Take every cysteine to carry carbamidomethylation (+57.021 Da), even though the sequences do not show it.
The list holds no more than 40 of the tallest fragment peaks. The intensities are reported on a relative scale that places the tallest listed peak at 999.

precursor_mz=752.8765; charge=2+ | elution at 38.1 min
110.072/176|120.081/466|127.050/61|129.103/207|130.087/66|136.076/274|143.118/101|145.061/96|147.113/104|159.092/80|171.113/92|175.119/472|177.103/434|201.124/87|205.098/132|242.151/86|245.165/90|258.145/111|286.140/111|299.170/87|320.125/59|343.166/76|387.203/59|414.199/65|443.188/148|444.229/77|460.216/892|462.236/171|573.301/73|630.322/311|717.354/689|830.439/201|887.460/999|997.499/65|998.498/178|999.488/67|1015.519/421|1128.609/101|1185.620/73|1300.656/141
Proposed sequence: GFDGLQGLSGLP[+15.9949]GDR
Probability: 0.70
Precursor neutral mass: 1503.738 Da
Peak annotations: 120.08 [imm(F)] | 127.05 [int. SG-H2O] | 143.12 [int. GL-CO] | 145.06 [int. SG] | 171.11 [int. GL] | 175.12 [y1] | 177.10 [a2] | 201.12 [int. LS] | 205.10 [b2] | 242.15 [int. LQ] | 258.15 [int. GLS] | 286.14 [int. DGL] | 299.17 [int. GLQ] | 320.13 [b3] | 414.20 [int. DGLQ] | 443.19 [y4-NH3] | 444.23 [y9++] | 460.22 [y4] | 573.30 [y5] | 630.32 [y6] | 717.35 [y7] | 830.44 [y8] | 887.46 [y9] | 997.50 [y10-H2O] | 998.50 [y10-NH3] | 1015.52 [y10] | 1128.61 [y11] | 1185.62 [y12] | 1300.66 [y13]

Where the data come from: Peptides were produced with trypsin as the protease. Analysis was carried out on Q Exactive HF.